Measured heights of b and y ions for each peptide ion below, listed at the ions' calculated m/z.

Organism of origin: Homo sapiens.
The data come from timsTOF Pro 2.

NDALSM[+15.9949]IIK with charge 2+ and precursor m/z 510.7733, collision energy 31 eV
BEGIN PEAKS
> 230.077/69% b2
> 301.114/93% b3
> 373.281/48% y3
> 414.198/31% b4
> 501.230/41% b5
> 520.316/47% y4
> 607.348/52% y5
> 648.266/54% b6
> 720.432/100% y6
> 791.470/26% y7
> 906.496/45% y8
END PEAKS

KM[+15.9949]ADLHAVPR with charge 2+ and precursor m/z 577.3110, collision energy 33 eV
BEGIN PEAKS
> 272.172/66% y2
> 347.175/81% b3
> 442.277/71% y4
> 462.202/64% b4
> 575.286/98% b5
> 692.420/40% y6
> 712.345/44% b6
> 807.447/63% y7
> 878.484/64% y8
> 882.450/100% b8
> 1025.520/52% y9
END PEAKS

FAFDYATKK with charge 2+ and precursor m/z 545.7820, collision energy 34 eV
BEGIN PEAKS
> 219.113/23% b2
> 275.208/20% y2
> 366.181/14% b3
> 376.255/25% y3
> 447.293/29% y4
> 481.208/18% b4
> 610.356/32% y5
> 644.271/16% b5
> 715.309/13% b6
> 725.383/46% y6
> 816.356/7% b7
> 872.451/100% y7
> 943.488/53% y8
> 944.451/16% b8
END PEAKS

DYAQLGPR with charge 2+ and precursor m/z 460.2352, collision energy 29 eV
BEGIN PEAKS
> 272.172/76% y2
> 279.098/50% b2
> 350.135/45% b3
> 442.277/31% y4
> 570.336/42% y5
> 591.277/36% b5
> 641.373/100% y6
> 804.436/20% y7
END PEAKS

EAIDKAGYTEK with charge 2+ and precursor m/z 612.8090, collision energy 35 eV
BEGIN PEAKS
> 597.288/31% y5
> 668.325/64% y6
> 796.420/94% y7
> 911.447/29% y8
> 1078.505/100% b10
END PEAKS

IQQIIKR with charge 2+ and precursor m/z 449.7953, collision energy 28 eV
BEGIN PEAKS
> 303.214/88% y2
> 370.208/42% b3
> 416.298/37% y3
> 483.293/42% b4
> 529.382/67% y4
> 596.377/30% b5
> 657.441/100% y5
> 785.499/56% y6
END PEAKS

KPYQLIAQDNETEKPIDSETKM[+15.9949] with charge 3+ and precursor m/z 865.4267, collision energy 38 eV
BEGIN PEAKS
> 226.155/86% b2
> 294.148/54% y2
> 372.226/54% b6^2+
> 611.271/43% y5
> 630.361/60% b5
> 743.445/48% b6
> 769.356/65% y13^2+
> 814.482/57% b7
> 829.923/100% b14^2+
> 839.382/52% y7
> 878.449/33% b15^2+
> 936.434/32% y8
> 982.959/91% y17^2+
> 992.505/73% b17^2+
> 1064.529/86% y9
> 1151.066/42% b20^2+
> 1185.062/48% y20^2+
> 1401.701/73% b12
> 1530.743/48% b13
END PEAKS

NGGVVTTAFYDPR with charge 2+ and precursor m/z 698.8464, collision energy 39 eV
BEGIN PEAKS
> 229.093/50% b3
> 328.162/100% b4
> 697.330/68% y5
> 700.362/38% b8
> 768.367/60% y6
> 869.415/55% y7
> 970.463/32% y8
> 1010.494/20% b10
> 1069.531/48% y9
END PEAKS

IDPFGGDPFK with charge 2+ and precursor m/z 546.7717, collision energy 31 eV
BEGIN PEAKS
> 229.118/78% b2
> 294.181/53% y2
> 326.171/62% b3
> 391.234/100% y3
> 530.261/40% b5
> 563.282/24% y5
> 620.304/53% y6
> 767.372/58% y7
> 864.425/56% y8
> 979.452/40% y9
END PEAKS

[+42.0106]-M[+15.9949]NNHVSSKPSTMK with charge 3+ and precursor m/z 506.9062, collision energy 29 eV
BEGIN PEAKS
> 379.201/62% y3
> 466.233/50% y4
> 527.243/65% b9^2+
> 551.290/54% y10^2+
> 555.198/42% b4
> 563.286/29% y5
> 608.311/100% y11^2+
> 654.266/49% b5
> 665.333/84% y12^2+
> 691.381/39% y6
> 741.298/29% b6
> 778.413/17% y7
> 828.331/39% b7
> 865.445/53% y8
> 964.513/59% y9
END PEAKS

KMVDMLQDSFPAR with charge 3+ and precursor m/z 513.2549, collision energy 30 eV
BEGIN PEAKS
> 260.143/28% b2
> 343.209/96% y3
> 359.211/31% b3
> 474.238/48% b4
> 490.277/57% y4
> 577.309/100% y5
> 590.277/42% y10^2+
> 605.279/45% b5
> 692.336/77% y6
> 718.363/61% b6
> 820.395/35% y7
> 846.421/37% b7
> 933.479/27% y8
> 961.448/60% b8
> 1048.480/61% b9
END PEAKS